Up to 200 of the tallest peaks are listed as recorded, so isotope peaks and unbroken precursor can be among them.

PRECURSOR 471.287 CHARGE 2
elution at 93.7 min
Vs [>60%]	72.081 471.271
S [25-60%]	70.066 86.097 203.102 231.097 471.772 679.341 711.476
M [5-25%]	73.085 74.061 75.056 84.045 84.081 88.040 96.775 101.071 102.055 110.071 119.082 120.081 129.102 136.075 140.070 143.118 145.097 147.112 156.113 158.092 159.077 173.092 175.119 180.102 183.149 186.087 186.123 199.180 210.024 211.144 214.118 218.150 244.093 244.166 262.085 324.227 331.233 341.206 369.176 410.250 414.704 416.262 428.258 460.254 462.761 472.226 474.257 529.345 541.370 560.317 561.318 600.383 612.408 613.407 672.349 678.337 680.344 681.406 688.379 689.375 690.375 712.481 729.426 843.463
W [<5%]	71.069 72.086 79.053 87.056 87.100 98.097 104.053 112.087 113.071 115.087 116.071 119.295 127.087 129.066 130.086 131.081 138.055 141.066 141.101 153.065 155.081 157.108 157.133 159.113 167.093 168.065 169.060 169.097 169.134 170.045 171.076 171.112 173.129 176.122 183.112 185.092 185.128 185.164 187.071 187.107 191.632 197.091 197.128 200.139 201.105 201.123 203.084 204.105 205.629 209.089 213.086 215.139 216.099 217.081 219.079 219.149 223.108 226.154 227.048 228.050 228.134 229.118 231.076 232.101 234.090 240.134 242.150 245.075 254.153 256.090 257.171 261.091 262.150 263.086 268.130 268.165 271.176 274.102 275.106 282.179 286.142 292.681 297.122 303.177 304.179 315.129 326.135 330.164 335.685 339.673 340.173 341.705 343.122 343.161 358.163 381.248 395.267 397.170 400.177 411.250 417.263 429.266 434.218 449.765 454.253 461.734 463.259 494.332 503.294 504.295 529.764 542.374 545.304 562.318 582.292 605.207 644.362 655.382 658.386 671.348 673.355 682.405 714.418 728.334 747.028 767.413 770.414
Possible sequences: {"TEVAPIIAK": "99%"}
Calculated mass: 940.5593 Da; Measured neutral mass: 940.559 Da; Specificity: one end was not made by the enzyme; Order not fixed by the main ion series: T1-E2, P5-I6
Ion assignments: imm(V) 72.081, imm(L/I) 86.097, a2+ 203.102, b2+ 231.097, imm(P) 70.066, y7+ 711.476, imm(E-H2O) 84.045, a1+ 74.061, y5+ 541.370, y1-H2O+ 129.102, y6+ 612.408, y7+ iso1 712.481, imm(E) 102.055, imm(K-NH3) 84.081, y3+ 331.233, y1+ 147.112, y6+ iso1 613.407, imm(V) iso1 73.085, int. PII 324.227, y2+ 218.150, b3+ 330.164, y2-H2O+ 200.139, int. VAPI 381.248, b2-H2O+ 213.086, y2-NH3+ 201.123, int. APII 395.267, int. VAP 268.165, a2+ iso1 204.105, y1-NH3+ 130.086, b2+ iso1 232.101, y5+ iso1 542.374, imm(L/I) iso1 87.100, int. API 282.179, imm(P) iso1 71.069

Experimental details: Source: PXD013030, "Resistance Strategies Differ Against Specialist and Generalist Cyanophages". Sample conditions: organism: Synechococcus; treatment: cyanophage infection. The proteins were cleaved with trypsin. MS2 spectra: HCD, acquired on Q Exactive.